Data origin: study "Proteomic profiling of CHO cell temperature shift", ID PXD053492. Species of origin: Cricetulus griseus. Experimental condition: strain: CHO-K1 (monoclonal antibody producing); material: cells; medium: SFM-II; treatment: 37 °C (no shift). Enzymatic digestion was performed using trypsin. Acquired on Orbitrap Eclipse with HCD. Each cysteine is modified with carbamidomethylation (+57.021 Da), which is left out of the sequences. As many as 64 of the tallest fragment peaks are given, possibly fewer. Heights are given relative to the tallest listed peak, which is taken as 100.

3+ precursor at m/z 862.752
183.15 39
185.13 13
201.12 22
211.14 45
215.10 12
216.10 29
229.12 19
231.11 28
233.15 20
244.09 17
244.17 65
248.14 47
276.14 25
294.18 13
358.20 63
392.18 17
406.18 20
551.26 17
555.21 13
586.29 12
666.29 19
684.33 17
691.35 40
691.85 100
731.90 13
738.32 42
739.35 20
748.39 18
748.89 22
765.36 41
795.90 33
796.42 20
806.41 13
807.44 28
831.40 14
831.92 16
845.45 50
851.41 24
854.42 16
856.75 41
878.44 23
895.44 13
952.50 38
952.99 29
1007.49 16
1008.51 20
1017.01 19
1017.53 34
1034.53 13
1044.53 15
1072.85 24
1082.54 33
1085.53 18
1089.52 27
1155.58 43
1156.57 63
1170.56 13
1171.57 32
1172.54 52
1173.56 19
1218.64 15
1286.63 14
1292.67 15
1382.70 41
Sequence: QFFMEDVVLANHPNLFNPDNPK [near certain]
Chemical formula: C118H172N30O34S
Calculated mass: 2585.2373 Da
Intensity explained: 29%
Bond coverage: 11 of 21
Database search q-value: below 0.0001
Protein's organism: Cricetulus griseus
Neutral mass: 2585.234 Da
Order not fixed by the main ion series: Q1-F2, D6-V7, A10-H12, P13-L15, N17-N20, P21-K22
Annotation:
183.15 39 unknown
185.13 13 unknown
201.12 22 unknown
211.14 45 unknown
215.10 12 unknown
216.10 29 unknown
229.12 19 unknown
231.11 28 unknown
233.15 20 unknown
244.09 17 unknown
244.17 65 y2
248.14 47 a2
276.14 25 b2
294.18 13 unknown
358.20 63 unknown
392.18 17 unknown
406.18 20 b3-NH3
551.26 17 unknown
555.21 13 unknown
586.29 12 unknown
666.29 19 unknown
684.33 17 y6
691.35 40 unknown
691.85 100 unknown
731.90 13 unknown
738.32 42 unknown
739.35 20 y13++
748.39 18 unknown
748.89 22 unknown
765.36 41 unknown
795.90 33 y14++
796.42 20 unknown
806.41 13 unknown
807.44 28 unknown
831.40 14 y7
831.92 16 unknown
845.45 50 y15++
851.41 24 unknown
854.42 16 unknown
856.75 41 p-H2O+++
878.44 23 b15++
895.44 13 unknown
952.50 38 y17++
952.99 29 unknown
1007.49 16 unknown
1008.51 20 y18-NH3++
1017.01 19 y18++
1017.53 34 unknown
1034.53 13 unknown
1044.53 15 unknown
1072.85 24 unknown
1082.54 33 y19++
1085.53 18 unknown
1089.52 27 unknown
1155.58 43 y10
1156.57 63 unknown
1170.56 13 unknown
1171.57 32 unknown
1172.54 52 unknown
1173.56 19 unknown
1218.64 15 unknown
1286.63 14 unknown
1292.67 15 unknown
1382.70 41 unknown